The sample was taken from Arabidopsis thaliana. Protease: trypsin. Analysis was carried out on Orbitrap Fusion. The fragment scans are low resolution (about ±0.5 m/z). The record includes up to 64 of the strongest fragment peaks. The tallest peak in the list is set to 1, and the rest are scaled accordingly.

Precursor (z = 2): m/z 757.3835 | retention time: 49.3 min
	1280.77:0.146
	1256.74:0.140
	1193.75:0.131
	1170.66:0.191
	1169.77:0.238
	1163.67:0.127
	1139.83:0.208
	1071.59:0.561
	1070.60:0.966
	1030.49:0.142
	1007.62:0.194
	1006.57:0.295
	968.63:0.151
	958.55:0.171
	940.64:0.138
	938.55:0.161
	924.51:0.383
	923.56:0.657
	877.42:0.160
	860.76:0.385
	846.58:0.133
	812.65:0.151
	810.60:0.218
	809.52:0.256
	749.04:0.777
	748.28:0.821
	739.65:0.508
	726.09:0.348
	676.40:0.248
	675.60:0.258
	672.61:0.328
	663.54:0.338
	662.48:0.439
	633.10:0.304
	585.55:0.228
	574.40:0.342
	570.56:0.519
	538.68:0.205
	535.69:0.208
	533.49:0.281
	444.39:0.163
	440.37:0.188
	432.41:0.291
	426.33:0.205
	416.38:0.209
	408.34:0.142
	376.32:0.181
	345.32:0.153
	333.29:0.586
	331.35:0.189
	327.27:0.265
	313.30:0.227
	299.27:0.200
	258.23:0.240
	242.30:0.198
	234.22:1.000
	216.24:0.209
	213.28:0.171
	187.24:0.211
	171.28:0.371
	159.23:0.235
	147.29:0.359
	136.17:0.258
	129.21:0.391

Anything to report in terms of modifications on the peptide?
Yes, the peptide carries oxidation on M6.

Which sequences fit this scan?
LGSSVM[Oxidation]NFETVVSK (confidence 99%)

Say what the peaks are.
y1-H2O (129.21) | y1 (147.29) | b2 (171.28) | y2-H2O (216.24) | y2 (234.22) | b3 (258.23) | b4-H2O (327.27) | y3 (333.29) | b4 (345.32) | a5 (416.38) | b5-H2O (426.33) | y4 (432.41) | b5 (444.39) | y5 (533.49) | y10^2 (585.55) | y6 (662.48) | y12^2 (672.61) | parent-H2O^2 (748.28) | y7 (809.52) | y8 (923.56) | y8 M+1 (924.51) | y9 (1070.60) | y9 M+1 (1071.59) | b11-H2O (1163.67) | y10 (1169.77) | y10 M+1 (1170.66) | y11 (1256.74) | b12 (1280.77)

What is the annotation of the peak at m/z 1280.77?
Ion: b12. m/z: 1280.77. Corresponds to the first 12 residues (LGSSVMNFETVV), charge 1+.